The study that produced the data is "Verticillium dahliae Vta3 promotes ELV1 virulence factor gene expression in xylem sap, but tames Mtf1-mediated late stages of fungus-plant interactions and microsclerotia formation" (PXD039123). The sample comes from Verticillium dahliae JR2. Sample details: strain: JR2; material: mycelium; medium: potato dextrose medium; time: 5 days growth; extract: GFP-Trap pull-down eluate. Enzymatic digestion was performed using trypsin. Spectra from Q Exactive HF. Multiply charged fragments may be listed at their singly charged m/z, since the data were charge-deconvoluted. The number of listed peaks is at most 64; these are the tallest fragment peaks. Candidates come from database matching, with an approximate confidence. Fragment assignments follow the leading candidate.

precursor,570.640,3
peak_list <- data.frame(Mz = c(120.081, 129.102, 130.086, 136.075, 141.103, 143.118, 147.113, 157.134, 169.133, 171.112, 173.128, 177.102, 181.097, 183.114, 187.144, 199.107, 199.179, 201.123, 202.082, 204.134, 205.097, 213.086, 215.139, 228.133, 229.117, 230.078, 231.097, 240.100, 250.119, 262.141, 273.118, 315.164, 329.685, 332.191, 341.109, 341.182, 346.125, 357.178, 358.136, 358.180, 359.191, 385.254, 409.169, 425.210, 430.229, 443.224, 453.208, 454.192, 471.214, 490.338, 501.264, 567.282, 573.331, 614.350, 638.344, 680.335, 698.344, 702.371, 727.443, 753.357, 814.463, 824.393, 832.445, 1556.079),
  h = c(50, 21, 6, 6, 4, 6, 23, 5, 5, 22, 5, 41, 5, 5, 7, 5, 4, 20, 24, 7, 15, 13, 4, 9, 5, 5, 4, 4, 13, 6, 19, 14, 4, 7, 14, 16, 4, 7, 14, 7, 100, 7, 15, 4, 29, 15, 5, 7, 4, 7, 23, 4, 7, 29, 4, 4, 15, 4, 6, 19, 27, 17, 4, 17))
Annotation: y1+ (147.113); y2+ (262.141); y3+ (359.191); y4+ (430.229); y5+ (501.264); y6+ (614.350); y7+ (727.443); y8+ (814.463); b3+ (358.136); b4+ (471.214); b6+ (698.344); y1-H2O+ (129.102); y1-NH3+ (130.086); y3-H2O+ (341.182); b3-NH3+ (341.109); b4-H2O+ (453.208); b4-NH3+ (454.192); b5-NH3+ (567.282); b6-H2O+ (680.335); a4+ (443.224); internal-PT-CO (171.112); internal-SL-CO (173.128); internal-PT-H2O (181.097); internal-SL-H2O (183.114); internal-PT (199.107); internal-SL (201.123); internal-ND-CO (202.082); internal-PD (213.086); internal-LN (228.133); internal-DL (229.117); internal-ND (230.078)
Sequence: QNDLLNPTSLLAAPDK
Conf.: confident, 99%
Could also be: -
Modifications: none
Molecular formula: C74H124N20O26
Intensity explained: 59%
Bond coverage: 11 of 15
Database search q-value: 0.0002
Source protein: glutamine--fructose-6-phosphate transaminase (isomerizing) (BJF96_g2145, A0A2J8DGY3)
Residues: 237-252
Protein's organism: Verticillium dahliae
Precursor neutral mass: 1708.898 Da